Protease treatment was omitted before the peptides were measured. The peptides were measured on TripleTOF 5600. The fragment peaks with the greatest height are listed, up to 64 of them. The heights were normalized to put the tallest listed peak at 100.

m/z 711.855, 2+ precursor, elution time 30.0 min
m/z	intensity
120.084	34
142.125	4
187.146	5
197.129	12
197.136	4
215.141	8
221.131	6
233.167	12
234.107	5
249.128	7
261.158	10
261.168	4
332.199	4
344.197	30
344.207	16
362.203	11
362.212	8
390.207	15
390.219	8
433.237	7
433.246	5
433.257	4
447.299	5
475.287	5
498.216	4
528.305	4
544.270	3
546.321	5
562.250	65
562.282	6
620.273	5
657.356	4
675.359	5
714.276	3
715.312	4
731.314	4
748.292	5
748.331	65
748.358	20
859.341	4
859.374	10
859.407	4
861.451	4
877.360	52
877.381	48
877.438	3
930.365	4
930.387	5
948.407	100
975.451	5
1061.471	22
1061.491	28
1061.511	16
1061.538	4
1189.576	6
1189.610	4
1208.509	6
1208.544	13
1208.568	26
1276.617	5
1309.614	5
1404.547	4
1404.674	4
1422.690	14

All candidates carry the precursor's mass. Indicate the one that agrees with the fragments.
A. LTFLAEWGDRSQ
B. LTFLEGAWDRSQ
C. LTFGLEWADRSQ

Candidate A.

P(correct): 0.99
Ions assigned: 234.107 y2 +SQ | 390.207 y3 +R | 562.250 y5 +GD | 748.331 y6 +W | 877.381 y7 +E | 948.407 y8 +A | 1061.511 y9 +L | 1208.568 y10 +F | 1309.614 y11 +T | 215.141 b2 +LT | 362.203 b3 +F | 475.287 b4 +L | 546.321 b5 +A | 675.359 b6 +E | 861.451 b7 +W | 1189.610 b10 +GDR | 1276.617 b11 +S | 731.314 y6-NH3 | 859.374 y7-H2O | 930.387 y8-H2O | 197.129 b2-H2O | 344.197 b3-H2O | 528.305 b5-H2O | 657.356 b6-H2O | 187.146 a2 | 1422.690 prec | 261.158 FL internal